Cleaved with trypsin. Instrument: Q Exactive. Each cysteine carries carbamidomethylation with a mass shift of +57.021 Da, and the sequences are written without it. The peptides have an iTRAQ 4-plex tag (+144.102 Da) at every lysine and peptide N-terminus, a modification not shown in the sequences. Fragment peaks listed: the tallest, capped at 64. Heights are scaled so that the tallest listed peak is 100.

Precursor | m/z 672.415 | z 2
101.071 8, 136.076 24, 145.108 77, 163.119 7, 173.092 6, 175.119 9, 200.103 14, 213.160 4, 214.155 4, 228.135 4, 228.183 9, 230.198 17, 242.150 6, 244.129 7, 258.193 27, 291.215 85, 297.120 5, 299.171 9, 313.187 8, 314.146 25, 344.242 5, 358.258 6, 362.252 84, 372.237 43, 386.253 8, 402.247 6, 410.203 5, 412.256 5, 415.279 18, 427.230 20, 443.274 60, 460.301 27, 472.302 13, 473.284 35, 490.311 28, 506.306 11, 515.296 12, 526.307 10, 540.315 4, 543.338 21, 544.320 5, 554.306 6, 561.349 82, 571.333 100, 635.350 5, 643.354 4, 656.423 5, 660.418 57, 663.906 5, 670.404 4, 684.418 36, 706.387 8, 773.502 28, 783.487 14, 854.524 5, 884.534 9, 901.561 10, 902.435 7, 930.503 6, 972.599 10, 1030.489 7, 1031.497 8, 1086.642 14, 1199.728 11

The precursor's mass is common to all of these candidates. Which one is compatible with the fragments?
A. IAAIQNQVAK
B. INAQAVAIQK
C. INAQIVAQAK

C.

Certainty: confident, 99%
Peak annotations:
- 101.071: Imm-Q
- 145.108: whole tag
- 200.103: internal AQ
- 213.160: internal IV
- 214.155: internal QI-CO
- 230.198: a1
- 242.150: internal QI
- 258.193: b1
- 291.215: y1
- 299.171: internal VAQ
- 313.187: internal AQI
- 314.146: internal NAQ
- 344.242: a2
- 362.252: y2
- 372.237: b2
- 412.256: internal AQIV
- 415.279: a3
- 427.230: internal NAQI
- 443.274: b3
- 472.302: y3-H2O
- 473.284: y3-NH3
- 490.311: y3
- 543.338: y4-H2O
- 544.320: y4-NH3
- 554.306: b4-NH3
- 561.349: y4
- 571.333: b4
- 656.423: a5
- 660.418: y5
- 663.906: p-NH3(2+)
- 684.418: b5
- 773.502: y6
- 783.487: b6
- 854.524: b7
- 884.534: y7-NH3
- 901.561: y7
- 972.599: y8
- 1086.642: y9